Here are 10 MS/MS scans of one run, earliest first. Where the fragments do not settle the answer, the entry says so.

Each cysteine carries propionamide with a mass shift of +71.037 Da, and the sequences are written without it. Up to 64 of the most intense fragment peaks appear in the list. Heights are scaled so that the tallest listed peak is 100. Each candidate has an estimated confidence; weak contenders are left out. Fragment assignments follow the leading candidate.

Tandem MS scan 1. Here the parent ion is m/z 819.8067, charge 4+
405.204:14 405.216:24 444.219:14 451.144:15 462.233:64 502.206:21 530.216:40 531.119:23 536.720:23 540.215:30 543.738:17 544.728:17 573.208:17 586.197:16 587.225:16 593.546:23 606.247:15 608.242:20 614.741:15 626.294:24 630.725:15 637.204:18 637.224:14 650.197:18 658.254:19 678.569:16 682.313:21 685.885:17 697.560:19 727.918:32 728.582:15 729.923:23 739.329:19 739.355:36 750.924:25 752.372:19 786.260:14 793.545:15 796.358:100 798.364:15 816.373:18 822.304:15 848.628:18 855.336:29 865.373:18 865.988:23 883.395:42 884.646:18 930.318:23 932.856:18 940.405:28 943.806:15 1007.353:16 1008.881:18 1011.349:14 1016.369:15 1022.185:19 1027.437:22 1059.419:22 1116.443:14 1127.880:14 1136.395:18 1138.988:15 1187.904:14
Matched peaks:
- y5, 405.204
- y6 +G, 462.233
- y8 +GY, 682.313
- y9 +G, 739.329
- y10 +G, 796.358
- y11 +S, 883.395
- y12 +G, 940.405
- y13 +S, 1027.437
- y24(2+), 1016.369
- b7, 540.215
- b12, 855.336
- b14 +FG, 1059.419
- b14(2+), 530.216
- b15 +G, 1116.443
- y6-H2O, 444.219
- y11-H2O, 865.373
- y24-H2O(2+), 1007.353
Best match: GGSGGSHGGGSGFGGESGGSYGGGEEASGSGGGYGGGSGK with an iron(III) ion in place of three protons (+52.911 Da); the site is not settled (confidence 40%); alternatively something else (confidence 60%)

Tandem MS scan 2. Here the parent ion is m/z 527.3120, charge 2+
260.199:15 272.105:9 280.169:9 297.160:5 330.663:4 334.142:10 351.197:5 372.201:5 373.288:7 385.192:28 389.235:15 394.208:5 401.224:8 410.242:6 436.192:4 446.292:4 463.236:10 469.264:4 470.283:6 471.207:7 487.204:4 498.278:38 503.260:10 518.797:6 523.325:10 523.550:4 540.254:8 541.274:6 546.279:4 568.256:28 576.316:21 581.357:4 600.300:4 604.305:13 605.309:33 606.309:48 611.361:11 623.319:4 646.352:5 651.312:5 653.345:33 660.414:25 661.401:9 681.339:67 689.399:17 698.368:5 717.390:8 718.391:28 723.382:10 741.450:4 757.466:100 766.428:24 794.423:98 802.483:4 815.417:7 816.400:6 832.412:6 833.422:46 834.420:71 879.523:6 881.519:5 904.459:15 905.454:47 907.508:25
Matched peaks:
- y2 +IK, 260.199
- y3 +I, 373.288
- y5 +CI, 660.414
- y6 +P, 757.466
- b3 +[-18.0106]-EGK, 297.160
- b4 +P, 394.208
- b5 +C, 568.256
- b6 +I, 681.339
- b7 +I, 794.423
- b8 +I, 907.508
- a6, 653.345
- a7, 766.428
- p-NH3(2+), 518.797
- internal PCI, 385.192
- internal CII, 401.224
- internal PCII, 498.278
- internal PCIII, 611.361
Best match: [-18.0106]-EGKPCIIIK (confidence 45%); alternatively something else (confidence 55%)

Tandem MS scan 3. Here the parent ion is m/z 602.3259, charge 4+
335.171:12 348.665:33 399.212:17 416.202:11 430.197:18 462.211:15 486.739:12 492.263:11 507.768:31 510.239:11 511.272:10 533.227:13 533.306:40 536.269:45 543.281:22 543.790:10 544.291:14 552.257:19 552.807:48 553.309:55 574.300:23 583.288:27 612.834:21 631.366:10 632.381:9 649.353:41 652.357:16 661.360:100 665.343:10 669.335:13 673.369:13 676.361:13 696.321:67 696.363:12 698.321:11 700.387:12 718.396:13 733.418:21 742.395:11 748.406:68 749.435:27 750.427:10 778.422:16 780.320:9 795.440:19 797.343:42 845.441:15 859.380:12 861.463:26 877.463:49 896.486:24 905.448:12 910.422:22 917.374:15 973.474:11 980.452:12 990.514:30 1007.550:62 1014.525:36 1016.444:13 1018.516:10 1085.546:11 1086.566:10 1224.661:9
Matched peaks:
- y5, 533.306
- y7 +TV, 733.418
- y8 +Y, 896.486
- y12, 1224.661
- y12(2+), 612.834
- b19(2+), 1014.525
- y11-H2O(2+), 553.309
- y20-NH3(2+), 1086.566
Best match: KSNIRIHEDSTGGIYTVGVTTR selected as M+2 (confidence 80%); alternatively something else (confidence 20%)

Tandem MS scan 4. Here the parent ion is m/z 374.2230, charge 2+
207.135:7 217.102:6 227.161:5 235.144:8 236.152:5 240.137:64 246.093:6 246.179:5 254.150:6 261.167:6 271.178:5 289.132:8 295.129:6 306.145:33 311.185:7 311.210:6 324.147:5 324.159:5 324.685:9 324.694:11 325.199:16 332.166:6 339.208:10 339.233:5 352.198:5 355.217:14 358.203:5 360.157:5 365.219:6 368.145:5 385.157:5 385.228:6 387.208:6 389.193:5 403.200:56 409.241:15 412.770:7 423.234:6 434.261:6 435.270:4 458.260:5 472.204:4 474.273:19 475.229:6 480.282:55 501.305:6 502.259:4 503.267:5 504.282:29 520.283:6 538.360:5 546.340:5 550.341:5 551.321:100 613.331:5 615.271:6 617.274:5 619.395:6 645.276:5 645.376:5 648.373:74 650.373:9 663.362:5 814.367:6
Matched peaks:
- y2 +VK, 246.179
- y3 +Y, 409.241
- y4 +A, 480.282
- y5 +A, 551.321
- y6 +P, 648.373
- y6(2+), 324.685
- b4, 339.208
- b5 +Y, 502.259
- a5, 474.273
- p-H2O(2+), 365.219
- internal AAY, 306.145
Best match: VPAAYVK (confidence 95%)
Share of listed intensity explained: 42%
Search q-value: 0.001

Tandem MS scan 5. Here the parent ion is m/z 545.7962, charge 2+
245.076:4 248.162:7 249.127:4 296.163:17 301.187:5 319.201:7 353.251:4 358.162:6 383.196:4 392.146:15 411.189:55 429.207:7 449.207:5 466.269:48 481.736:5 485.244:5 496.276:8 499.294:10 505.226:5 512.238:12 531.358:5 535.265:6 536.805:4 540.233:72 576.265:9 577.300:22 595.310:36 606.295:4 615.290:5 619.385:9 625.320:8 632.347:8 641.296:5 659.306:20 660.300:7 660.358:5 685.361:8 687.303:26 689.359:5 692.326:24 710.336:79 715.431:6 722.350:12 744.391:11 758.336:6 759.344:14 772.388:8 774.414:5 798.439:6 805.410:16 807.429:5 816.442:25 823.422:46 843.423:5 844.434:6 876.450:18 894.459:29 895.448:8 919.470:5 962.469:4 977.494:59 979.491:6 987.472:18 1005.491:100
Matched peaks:
- y2 +TK, 248.162
- y3 +A, 319.201
- y4 +F, 466.269
- y5 +E, 595.310
- y6 +D, 710.336
- y7 +L, 823.422
- y8 +A, 894.459
- y9 +T[-18.0106], 977.494
- b5, 496.276
- b6 +E, 625.320
- b7 +F, 772.388
- b8 +A, 843.423
- y3-H2O, 301.187
- y5-H2O, 577.300
- y6-H2O, 692.326
- y7-H2O, 805.410
- y8-H2O, 876.450
- a7, 744.391
- internal DE, 245.076
- internal LDE, 358.162
- internal T[-18.0106]ALD, 383.196
- internal DEF, 392.146
- internal EFAT, 449.207
- b8 iso1, 844.434
Best match: IT[-18.0106]ALDEFATK (confidence 90%)
Share of listed intensity explained: 47%
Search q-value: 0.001

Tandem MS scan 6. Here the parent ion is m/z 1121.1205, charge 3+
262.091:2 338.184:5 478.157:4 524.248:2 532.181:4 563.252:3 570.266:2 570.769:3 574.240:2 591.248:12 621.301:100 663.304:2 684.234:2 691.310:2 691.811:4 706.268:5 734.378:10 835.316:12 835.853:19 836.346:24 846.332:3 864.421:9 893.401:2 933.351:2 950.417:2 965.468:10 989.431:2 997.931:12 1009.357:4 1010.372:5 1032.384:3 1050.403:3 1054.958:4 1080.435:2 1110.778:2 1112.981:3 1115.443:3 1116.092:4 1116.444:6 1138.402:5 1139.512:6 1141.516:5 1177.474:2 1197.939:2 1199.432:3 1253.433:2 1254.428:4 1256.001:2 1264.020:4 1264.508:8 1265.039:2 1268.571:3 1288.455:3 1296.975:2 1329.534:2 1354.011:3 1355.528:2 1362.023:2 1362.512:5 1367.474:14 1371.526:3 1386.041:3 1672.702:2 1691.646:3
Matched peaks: none made
Best match: no reliable match

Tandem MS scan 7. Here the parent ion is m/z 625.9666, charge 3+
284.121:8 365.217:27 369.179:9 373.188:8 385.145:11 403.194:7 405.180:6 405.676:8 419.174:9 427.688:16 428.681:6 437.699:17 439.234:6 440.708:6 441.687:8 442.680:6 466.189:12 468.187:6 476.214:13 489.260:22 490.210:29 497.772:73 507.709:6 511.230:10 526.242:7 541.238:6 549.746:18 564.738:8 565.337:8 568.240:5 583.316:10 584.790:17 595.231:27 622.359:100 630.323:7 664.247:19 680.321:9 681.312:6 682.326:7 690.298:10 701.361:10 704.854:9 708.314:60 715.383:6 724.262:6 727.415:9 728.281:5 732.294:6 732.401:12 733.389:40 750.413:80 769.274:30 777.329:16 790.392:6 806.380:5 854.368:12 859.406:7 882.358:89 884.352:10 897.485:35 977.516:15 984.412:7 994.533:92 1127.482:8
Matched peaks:
- y3 +AFK, 365.217
- y5 +TV, 565.337
- y6 +G, 622.359
- y7 +Q, 750.413
- y8 +F, 897.485
- y9 +P, 994.533
- y9(2+), 497.772
- y10(2+) +C, 584.790
- b4, 466.189
- b5 +E, 595.231
- b6 +I, 708.314
- b7 +C, 882.358
- b7(2+), 441.687
- b8(2+) +P, 490.210
- y7-H2O, 732.401
- y7-NH3, 733.389
- y9-NH3, 977.516
- y9-NH3(2+), 489.260
- b6-H2O, 690.298
- a6, 680.321
- a7, 854.368
- internal PFQ, 373.188
- internal CPF, 419.174
- internal PFQGTV, 630.323
Best match: GPHCEICPFQGTVAFK (confidence 99%)
Share of listed intensity explained: 69%
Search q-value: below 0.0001

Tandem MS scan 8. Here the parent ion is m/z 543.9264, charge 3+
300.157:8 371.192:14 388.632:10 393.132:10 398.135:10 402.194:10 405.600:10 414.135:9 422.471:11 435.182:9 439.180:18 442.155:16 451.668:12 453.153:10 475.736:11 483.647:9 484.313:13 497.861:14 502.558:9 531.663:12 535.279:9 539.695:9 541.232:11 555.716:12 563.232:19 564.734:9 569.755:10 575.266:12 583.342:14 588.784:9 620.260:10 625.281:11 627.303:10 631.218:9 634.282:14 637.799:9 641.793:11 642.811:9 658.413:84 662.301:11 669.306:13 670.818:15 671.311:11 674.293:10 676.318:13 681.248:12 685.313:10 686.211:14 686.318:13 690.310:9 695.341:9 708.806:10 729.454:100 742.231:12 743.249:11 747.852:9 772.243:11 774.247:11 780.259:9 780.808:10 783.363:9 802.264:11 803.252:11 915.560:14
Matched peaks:
- y6, 658.413
- y7 +A, 729.454
- y9 +SV, 915.560
- y12(2+) +AD[+52.9115]Q, 641.793
- y13(2+) +S, 685.313
- b7, 802.264
- y13-H2O(2+), 676.318
- internal LGE, 300.157
- internal ALGE, 371.192
Best match: FISADQSVALGELVK with an iron(III) ion in place of three protons (+52.911 Da) (unlocalised) (confidence 40%); alternatively something else (confidence 60%)

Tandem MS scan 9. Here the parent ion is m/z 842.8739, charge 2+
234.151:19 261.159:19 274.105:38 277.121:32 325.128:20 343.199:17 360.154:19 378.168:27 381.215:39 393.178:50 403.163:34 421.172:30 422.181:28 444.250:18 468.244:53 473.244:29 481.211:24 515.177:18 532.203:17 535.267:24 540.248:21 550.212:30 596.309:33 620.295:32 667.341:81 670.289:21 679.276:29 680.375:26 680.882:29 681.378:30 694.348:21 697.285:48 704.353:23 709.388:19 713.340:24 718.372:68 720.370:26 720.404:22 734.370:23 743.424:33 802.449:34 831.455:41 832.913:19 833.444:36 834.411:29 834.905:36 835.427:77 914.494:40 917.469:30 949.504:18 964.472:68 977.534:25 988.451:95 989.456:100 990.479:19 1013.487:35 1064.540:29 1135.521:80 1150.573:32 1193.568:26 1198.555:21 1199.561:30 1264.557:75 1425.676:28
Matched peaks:
- y3 +FSK, 381.215
- y4 +S, 468.244
- y5 +Q, 596.309
- y6 +A, 667.341
- y8 +FC, 988.451
- y9 +F, 1135.521
- y10 +E, 1264.557
- b3 +SEG, 274.105
- b4 +F, 421.172
- b5 +E, 550.212
- b6 +F, 697.285
- b4-H2O, 403.163
- b5-H2O, 532.203
- b6-H2O, 679.276
- a4, 393.178
- internal GFEF, 481.211
- y8 iso1, 989.456
Best match: SEGFEFFCAQSFSK (confidence 99%)
Share of listed intensity explained: 39%
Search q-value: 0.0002

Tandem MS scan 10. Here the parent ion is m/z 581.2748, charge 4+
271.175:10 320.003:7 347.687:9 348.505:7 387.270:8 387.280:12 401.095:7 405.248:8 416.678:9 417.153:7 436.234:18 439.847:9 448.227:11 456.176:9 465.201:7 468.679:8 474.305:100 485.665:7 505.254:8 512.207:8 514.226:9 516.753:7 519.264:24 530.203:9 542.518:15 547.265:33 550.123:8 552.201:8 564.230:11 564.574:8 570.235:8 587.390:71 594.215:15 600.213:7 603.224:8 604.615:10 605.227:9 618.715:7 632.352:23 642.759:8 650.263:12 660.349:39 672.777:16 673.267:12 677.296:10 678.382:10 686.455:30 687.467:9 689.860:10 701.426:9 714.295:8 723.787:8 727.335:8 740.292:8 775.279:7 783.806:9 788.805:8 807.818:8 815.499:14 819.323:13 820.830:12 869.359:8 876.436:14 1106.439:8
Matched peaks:
- y3 +VIR, 387.270
- y4 +S, 474.305
- y5 +L, 587.390
- y6 +V, 686.455
- y7 +E, 815.499
- b4, 547.265
- b5 +L, 660.349
- b8(2+) +TD[+52.9115]C, 552.201
- b10(2+) +QI, 672.777
- y2-NH3, 271.175
- a5, 632.352
Best match: DRFQLTDCQIYEVLSVIR and an iron(III) ion in place of three protons (+52.911 Da), position not fixed by the fragments (confidence 90%)

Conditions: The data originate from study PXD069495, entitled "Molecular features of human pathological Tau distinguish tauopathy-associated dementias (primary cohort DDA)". The biological material was derived from Homo sapiens. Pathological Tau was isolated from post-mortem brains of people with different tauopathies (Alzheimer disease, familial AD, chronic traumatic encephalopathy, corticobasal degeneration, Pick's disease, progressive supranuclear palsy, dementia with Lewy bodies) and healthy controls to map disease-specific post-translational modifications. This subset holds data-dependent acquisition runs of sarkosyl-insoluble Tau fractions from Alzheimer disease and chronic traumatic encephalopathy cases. Sample conditions: material: cerebral cortex; clinical group: Alzheimer disease; extract: sarkosyl-insoluble fraction. Digestion of the proteins employed trypsin. The data come from timsTOF Pro.